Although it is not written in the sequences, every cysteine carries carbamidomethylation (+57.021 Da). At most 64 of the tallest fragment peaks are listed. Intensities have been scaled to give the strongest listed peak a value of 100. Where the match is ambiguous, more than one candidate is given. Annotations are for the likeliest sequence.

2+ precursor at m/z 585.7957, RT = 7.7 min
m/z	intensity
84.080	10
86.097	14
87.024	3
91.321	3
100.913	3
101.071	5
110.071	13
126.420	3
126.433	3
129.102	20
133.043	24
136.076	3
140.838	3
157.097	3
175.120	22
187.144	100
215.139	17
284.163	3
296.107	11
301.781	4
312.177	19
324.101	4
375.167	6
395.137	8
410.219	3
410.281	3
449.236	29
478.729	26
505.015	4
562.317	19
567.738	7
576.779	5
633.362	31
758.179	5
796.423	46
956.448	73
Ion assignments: immonium L/I 86.097, immonium H 110.071, immonium C(cam) 133.043, immonium Y 136.076, y1 175.120, a2 187.144, b2 215.139, internal CY-CO 296.107, y2 312.177, internal CY 324.101, b3 375.167, internal CYA 395.137, y3 449.236, y7²⁺ 478.729, y4 562.317, precursor-H2O²⁺ 576.779, y5 633.362, y6 796.423, y7 956.448
Ranked matches: {"TICYALHHR": 0.99}
Modifications: only the fixed ones; Theoretical neutral mass: 1169.5764 Da; Matched intensity: 85%; Protein: BTB domain-containing protein (SMACR_08971, A0A8S8ZC95); Location: 79-87; Species: Sordaria macrospora; Precursor neutral mass: 1169.577 Da; Order not fixed by the main ion series: T1-I2

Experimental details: organism=Sordaria macrospora. Sample details: strain: R19027 (wild type); genotype: wild type; genome: PRJNA391581; material: mycelium; time: 7 days; medium: BMM liquid medium; method: trypsin digestion, pH 8. Protease for the digest: trypsin.